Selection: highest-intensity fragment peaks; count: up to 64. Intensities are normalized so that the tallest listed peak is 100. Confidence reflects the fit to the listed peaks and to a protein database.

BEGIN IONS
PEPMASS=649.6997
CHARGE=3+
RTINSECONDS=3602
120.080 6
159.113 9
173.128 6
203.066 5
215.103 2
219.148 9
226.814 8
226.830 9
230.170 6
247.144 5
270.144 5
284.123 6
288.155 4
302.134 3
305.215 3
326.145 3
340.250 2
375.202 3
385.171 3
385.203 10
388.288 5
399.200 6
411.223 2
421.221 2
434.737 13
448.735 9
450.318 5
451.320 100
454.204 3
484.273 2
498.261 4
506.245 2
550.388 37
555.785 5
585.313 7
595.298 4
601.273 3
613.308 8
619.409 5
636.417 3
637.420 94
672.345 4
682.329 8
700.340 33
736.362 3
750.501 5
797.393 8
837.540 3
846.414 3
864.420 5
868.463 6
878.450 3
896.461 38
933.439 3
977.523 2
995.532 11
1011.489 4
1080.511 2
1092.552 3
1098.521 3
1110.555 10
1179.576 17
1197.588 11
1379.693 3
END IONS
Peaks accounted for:
- 451.320: y1 +K(tmtpro)
- 550.388: y2 +V
- 637.420: y3 +S
- 750.501: y4 +I
- 837.540: y5 +S
- 247.144: b2 +VF
- 375.202: b3 +Q
- 613.308: b5 +TH
- 700.340: b6 +S
- 797.393: b7 +P
- 399.200: b7^2
- 896.461: b8 +V
- 448.735: b8^2
- 995.532: b9 +V
- 1110.555: b10 +D
- 555.785: b10^2
- 1197.588: b11 +S
- 619.409: y3-H2O
- 595.298: b5-H2O
- 682.329: b6-H2O
- 878.450: b8-H2O
- 977.523: b9-H2O
- 1092.552: b10-H2O
- 1179.576: b11-H2O
- 1379.693: b13-H2O
- 219.148: a2
- 585.313: a5
- 672.345: a6
- 868.463: a8
- 203.066: int DS
- 215.103: int VD
- 270.144: int SIS-H2O
- 284.123: int VDS-H2O
- 288.155: int SIS
- 302.134: int VDS
- 326.145: int THS
- 411.223: int PVVD
- 421.221: int HSPV
- 454.204: int QTHS
- 120.080: Imm-F
- 305.215: whole tag
Leading candidate: VFQTHSPVVDSISVK(tmtpro) - 99%
Mods: a TMTpro tag on K15; Chemical formula: C82[13C]7H144N20[15N]2O26; Precursor mass error: -1.3 ppm; Share of listed intensity explained: 81%; Bonds covered: 12 of 14; Order taken from the database: V1-F2, T4-H5

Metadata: Digestion was done with trypsin. Acquisition instrument: Orbitrap Fusion Lumos.